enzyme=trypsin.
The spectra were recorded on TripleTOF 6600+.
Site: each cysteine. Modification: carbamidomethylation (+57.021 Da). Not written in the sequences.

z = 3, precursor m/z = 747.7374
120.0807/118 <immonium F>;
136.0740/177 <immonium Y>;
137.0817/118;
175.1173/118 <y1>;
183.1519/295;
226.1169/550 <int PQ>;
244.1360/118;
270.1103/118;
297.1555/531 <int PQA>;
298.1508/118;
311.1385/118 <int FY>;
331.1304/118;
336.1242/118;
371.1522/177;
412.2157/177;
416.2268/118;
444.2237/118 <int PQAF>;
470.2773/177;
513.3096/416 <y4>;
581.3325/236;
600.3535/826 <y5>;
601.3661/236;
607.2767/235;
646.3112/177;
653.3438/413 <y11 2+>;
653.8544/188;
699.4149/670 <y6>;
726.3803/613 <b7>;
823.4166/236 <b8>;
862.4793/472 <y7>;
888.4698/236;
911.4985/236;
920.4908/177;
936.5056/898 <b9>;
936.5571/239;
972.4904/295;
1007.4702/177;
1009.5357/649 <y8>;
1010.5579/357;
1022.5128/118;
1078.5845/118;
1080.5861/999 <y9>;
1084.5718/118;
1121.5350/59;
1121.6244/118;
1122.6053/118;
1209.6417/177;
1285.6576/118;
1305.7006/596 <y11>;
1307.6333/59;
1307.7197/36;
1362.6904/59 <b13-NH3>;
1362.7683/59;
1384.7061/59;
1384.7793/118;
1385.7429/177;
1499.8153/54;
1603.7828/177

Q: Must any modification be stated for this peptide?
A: No, none to report.

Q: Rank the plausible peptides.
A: QEVQLGAPIPQAFYVSPLQR - secure, 99%

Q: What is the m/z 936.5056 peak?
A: The peak at m/z 936.5056 is the ion b9, which here means the first 9 residues (QEVQLGAPI), charge 1+.